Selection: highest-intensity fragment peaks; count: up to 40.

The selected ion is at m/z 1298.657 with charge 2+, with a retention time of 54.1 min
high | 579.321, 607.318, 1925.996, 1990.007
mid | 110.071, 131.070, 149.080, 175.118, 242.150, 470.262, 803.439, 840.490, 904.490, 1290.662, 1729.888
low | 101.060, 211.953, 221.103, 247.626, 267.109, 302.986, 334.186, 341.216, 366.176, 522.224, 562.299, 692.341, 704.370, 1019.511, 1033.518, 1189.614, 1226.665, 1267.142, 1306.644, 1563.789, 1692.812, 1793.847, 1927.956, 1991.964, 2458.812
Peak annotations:
175.118	y1
692.341	y5
1019.511	y8
1189.614	y10
1290.662	y11
1563.789	y13
1793.847	y15
1990.007	y17
242.150	b2
341.216	b3
470.262	b4
607.318	b5
704.370	b6
803.439	b7
904.490	b8
1033.518	b9
1306.644	b11
1692.812	b15
840.490	y7-CH4SO
1226.665	y11-CH4SO
1925.996	y17-CH4SO
579.321	a5
267.109	int(EH)
334.186	int(HPV)
366.176	int(VEH)
110.071	immonium H
Best candidate: LQVEHPVTEC[Carbamidomethyl]ITGLDLVQEM[Oxidation]IR
Estimated confidence: 99%
PTMs: carbamidomethylation on C10 and oxidation on M20
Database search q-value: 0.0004
Protein: Propionyl-CoA carboxylase alpha chain, mitochondrial (PCCA, P05165)
Taxon: Homo sapiens

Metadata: In terms of species, the sample is from Homo sapiens. Sample details: material: cultured cells incubated with human plasma; treatment: human plasma and biotin (TurboID proximity labeling); extract: streptavidin pull-down of biotinylated proteins. The protease here was trypsin. These are HCD spectra acquired on Q Exactive.